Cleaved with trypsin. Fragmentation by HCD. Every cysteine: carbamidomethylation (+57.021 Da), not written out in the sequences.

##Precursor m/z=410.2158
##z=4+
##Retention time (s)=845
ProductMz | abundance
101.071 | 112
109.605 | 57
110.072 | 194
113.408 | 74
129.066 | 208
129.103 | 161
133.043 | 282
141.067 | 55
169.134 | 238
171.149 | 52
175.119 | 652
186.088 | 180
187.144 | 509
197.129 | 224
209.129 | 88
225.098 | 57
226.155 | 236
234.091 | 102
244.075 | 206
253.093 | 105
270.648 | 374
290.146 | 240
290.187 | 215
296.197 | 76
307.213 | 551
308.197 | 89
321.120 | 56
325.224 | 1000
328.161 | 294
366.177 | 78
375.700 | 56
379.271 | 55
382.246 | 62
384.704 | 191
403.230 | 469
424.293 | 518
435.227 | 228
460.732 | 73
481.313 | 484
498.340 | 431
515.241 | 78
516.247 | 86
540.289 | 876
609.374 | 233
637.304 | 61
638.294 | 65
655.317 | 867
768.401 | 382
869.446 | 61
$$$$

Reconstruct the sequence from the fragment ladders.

The 4+ precursor at m/z 410.2158 corresponds to a neutral mass of 1636.834 Da.

y ions in order from the C-terminus, measured from water plus a proton (19.018):
y1 175.119: +156.101 = R
y2 290.146: +115.027 = D
y3 403.230: +113.084 = L/I
y4 540.289: +137.059 = H
y5 655.317: +115.028 = D
y6 768.401: +113.084 = L/I
y7 869.446: +101.045 = T
Going from the last y ion to the whole peptide (MH+): 768.40 = an open gap

b series, read from the N-terminus, beginning at a proton (1.007):
b2 226.155: +225.148 = a gap that may be K + P (this step gives no order)
b3 325.224: +99.069 = V
b4 424.293: +99.069 = V
b5 481.313: +57.020 = G
b6 609.374: +128.061 = Q

Across the two ladders, b 609.374 to the complement of y 869.446: 160.03 = C(+57.02)

The steps fix [gap 225.148]VVGQCTLDHLDR, where a mass stands for residues that they leave open. L = Leu or Ile.

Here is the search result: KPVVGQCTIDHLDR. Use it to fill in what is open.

225.148 Da is KP, whose residues add up to 225.148.
Whole peptide: calculated 1636.836 Da, measured 1636.834.

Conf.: 99%
Marked peaks: imm. Q at 101.071 | imm. H at 110.072 | imm. C(cam) at 133.043 | internal PV-CO at 169.134 | y1 at 175.119 | internal GQ at 186.088 | internal PV at 197.129 | b2-NH3 at 209.129 | internal DH-CO at 225.098 | b2 at 226.155 | internal DH at 253.093 | y4++ at 270.648 | y2 at 290.146 | internal PVV at 296.197 | b3-H2O at 307.213 | b3-NH3 at 308.197 | b3 at 325.224 | y5++ at 328.161 | internal IDH at 366.177 | y6-H2O++ at 375.700 | y6++ at 384.704 | y3 at 403.230 | b4 at 424.293 | y7++ at 435.227 | b5 at 481.313 | y8++ at 515.241 | y4 at 540.289 | b6 at 609.374 | y5-H2O at 637.304 | y5-NH3 at 638.294 | y5 at 655.317 | y6 at 768.401 | y7 at 869.446